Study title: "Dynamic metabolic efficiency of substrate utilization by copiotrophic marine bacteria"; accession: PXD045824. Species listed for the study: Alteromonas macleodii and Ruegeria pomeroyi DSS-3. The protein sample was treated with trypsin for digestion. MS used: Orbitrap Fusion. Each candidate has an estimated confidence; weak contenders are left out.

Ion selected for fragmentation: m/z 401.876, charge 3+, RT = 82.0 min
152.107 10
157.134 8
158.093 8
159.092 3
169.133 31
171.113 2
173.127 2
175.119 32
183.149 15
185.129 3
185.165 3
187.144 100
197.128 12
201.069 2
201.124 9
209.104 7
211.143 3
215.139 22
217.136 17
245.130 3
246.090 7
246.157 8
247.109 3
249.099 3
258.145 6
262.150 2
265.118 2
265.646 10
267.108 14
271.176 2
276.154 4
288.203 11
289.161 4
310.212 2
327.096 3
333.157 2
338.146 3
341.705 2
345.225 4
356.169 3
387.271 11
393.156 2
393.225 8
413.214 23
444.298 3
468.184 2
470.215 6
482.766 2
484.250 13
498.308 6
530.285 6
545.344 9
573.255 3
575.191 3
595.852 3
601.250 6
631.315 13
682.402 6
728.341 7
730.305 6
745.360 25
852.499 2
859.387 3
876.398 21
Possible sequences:
- LTIMNFAHEK [confident, 99%]
PTMs: none
Formula: C54H86N14O15S
Bond coverage: 7 of 9
Protein: Rhamnosyl transferase (SPO3502, Q5LMR1)
Species: Ruegeria pomeroyi
Precursor neutral mass: 1202.606 Da
Ions assigned: 187.14 a2; 197.13 b2-H2O; 209.10 int AH; 215.14 b2; 217.14 int IM-CO; 245.13 int IM; 246.09 int MN; 249.10 int HE-H2O; 258.15 y2-H2O; 267.11 int HE; 276.15 y2; 310.21 b3-H2O; 333.16 int NFA; 338.15 int AHE; 356.17 int FAH; 393.16 int MNF; 413.21 y3; 470.22 int NFAH; 484.25 y4; 631.32 y5; 728.34 y6-NH3; 745.36 y6; 876.40 y7